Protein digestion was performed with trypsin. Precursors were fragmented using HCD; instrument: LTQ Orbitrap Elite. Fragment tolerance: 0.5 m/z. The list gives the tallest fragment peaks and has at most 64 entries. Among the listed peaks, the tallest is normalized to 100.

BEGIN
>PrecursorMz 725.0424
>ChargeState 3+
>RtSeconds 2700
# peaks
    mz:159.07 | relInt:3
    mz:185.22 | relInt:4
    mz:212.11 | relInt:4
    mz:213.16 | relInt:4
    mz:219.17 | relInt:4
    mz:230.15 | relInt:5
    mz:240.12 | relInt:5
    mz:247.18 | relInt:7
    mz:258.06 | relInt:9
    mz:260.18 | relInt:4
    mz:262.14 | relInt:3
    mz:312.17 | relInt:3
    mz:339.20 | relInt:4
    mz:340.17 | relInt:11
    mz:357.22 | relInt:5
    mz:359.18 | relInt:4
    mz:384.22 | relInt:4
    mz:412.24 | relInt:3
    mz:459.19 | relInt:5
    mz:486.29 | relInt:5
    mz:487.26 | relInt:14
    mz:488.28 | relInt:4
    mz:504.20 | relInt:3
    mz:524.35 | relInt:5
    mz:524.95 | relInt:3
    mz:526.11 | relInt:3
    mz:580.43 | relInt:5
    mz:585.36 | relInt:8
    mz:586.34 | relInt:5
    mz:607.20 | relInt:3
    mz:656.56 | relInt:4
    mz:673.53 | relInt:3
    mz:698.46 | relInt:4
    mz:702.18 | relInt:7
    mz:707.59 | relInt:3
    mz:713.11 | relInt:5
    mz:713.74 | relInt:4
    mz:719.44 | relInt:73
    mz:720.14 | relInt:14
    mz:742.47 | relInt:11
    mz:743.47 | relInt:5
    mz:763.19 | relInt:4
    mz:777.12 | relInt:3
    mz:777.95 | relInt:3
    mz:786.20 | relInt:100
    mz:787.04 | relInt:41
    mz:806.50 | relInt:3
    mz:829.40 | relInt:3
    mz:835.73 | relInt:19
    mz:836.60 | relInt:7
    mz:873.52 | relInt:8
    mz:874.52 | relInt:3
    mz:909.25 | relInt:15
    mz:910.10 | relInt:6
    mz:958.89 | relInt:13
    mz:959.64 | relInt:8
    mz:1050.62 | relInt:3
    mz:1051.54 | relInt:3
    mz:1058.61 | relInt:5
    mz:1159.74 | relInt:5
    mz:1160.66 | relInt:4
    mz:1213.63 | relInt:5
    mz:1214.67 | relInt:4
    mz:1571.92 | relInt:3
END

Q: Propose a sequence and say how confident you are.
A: QEVFVPAGWTGKMPNGDVIK
Posterior probability: 99%

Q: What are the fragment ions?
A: imm. W 159.07, a2 230.15, b2-H2O 240.12, b2 258.06, y2 260.18, b3-H2O 339.20, b3-NH3 340.17, b3 357.22, y3 359.18, b4-H2O 486.29, b4-NH3 487.26, b4-NH3 isotope 488.28, b4 504.20, y11²⁺ 580.43, b5-H2O 585.36, y12²⁺ 673.53, precursor-H2O³⁺ 719.44, y7 742.47, y15²⁺ 786.20, y16²⁺ 835.73, y8 873.52, y8 isotope 874.52, y17²⁺ 909.25, y18²⁺ 958.89, y10 1058.61, y11 1159.74, y11 isotope 1160.66

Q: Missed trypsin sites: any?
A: The count is 1, after K12.

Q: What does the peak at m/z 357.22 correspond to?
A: m/z 357.22 is due to b3, that is, the first 3 residues (QEV), charge 1+.